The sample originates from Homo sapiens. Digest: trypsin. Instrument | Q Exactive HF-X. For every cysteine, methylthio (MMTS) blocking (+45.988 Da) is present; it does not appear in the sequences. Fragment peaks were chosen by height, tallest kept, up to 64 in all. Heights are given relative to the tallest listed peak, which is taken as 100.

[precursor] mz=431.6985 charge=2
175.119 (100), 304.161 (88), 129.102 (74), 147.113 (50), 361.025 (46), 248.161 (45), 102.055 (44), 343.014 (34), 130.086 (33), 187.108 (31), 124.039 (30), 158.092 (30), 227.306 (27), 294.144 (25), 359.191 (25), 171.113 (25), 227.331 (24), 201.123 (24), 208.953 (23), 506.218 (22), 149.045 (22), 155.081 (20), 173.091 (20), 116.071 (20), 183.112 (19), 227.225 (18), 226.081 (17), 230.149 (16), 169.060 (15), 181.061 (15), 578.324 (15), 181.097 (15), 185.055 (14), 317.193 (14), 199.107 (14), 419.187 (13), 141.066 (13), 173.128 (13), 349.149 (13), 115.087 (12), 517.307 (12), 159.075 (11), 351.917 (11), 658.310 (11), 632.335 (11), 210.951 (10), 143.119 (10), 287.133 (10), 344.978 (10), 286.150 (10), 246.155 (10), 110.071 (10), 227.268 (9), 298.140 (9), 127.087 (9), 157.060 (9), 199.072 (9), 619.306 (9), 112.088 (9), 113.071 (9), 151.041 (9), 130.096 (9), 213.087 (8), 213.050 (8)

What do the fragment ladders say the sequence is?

The uncharged mass of the precursor at m/z 431.6985 (2+) is 861.382 Da.

y series (read from the C-terminus; start 19.018, water plus a proton):
y1 175.119: +156.101 = R
y2 304.161: +129.042 = E
y3 419.187: +115.026 = D
y4 506.218: +87.031 = S
y5 619.306: +113.088 = L/I
Step from the final y ion to the whole peptide (MH+): 243.08 = a gap (could be D + Q, or E + N, or G + W, in either order)

From these steps alone: [243.08]LSDER. Leu and Ile weigh the same, so both are written L.

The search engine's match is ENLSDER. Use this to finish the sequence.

243.08 Da is EN, whose residues add up to 243.086.
The whole peptide comes to 861.383 Da, against 861.382 measured.

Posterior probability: 0.98
Peak identities: [(102.055, "a1"), (112.088, "R-NH3 immonium"), (158.092, "y1-NH3"), (175.119, "y1"), (226.081, "b2-H2O"), (286.150, "y2-H2O"), (287.133, "y2-NH3"), (304.161, "y2"), (419.187, "y3"), (506.218, "y4"), (619.306, "y5")]